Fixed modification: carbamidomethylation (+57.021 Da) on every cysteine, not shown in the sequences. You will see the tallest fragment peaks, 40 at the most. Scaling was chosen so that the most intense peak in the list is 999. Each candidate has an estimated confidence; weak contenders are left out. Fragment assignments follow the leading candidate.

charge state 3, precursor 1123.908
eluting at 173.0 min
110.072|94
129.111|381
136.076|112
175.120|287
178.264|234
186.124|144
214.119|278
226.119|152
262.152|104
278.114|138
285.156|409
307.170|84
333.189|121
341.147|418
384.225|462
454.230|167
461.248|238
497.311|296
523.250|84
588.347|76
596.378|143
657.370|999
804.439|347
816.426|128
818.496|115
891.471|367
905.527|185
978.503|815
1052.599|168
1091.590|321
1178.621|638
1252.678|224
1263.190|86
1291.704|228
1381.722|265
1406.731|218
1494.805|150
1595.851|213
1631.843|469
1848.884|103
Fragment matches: y1 +R 175.120, y2 +S 262.152, y3 +A 333.189, y5 +GA 461.248, y7 +PV 657.370, y8 +F 804.439, y9 +S 891.471, y10 +S 978.503, y11 +L 1091.590, y12 +S 1178.621, y13 +L 1291.704, y14 +D 1406.731, y16 +PQ 1631.843, y16++ 816.426, y18 +GC 1848.884, b2 +NV 214.119, b3 +A 285.156, b4 +V 384.225, b5 +I 497.311, b6 +V 596.378, a2 186.124, internal PQ 226.119, internal PQD 341.147, internal PQDL 454.230
Sequence: NVAVIVSGPGAEATLAAGCPQDLSLSSFPVGAASR (99%)
Chemical formula: C145H237N41O49S
Bond coverage: 19 of 34
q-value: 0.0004
Protein: Sarcosine oxidase gamma subunit protein (soxGch, Q2K481)
Protein positions: 105-139
Taxon: Rhizobium etli
Measured neutral mass: 3368.702 Da

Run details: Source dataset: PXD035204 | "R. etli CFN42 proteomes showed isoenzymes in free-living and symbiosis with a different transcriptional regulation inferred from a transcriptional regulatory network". Sample species: Rhizobium etli CFN 42. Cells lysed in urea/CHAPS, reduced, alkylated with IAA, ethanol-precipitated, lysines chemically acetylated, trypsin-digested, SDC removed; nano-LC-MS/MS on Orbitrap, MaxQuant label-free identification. Experimental condition: strain: CFN42; material: free-living cells; setting: free-living culture; time: 6 h growth; medium: minimal medium with ammonium chloride and succinate. For digestion, trypsin was used. Which instrument and fragmentation? LTQ and HCD.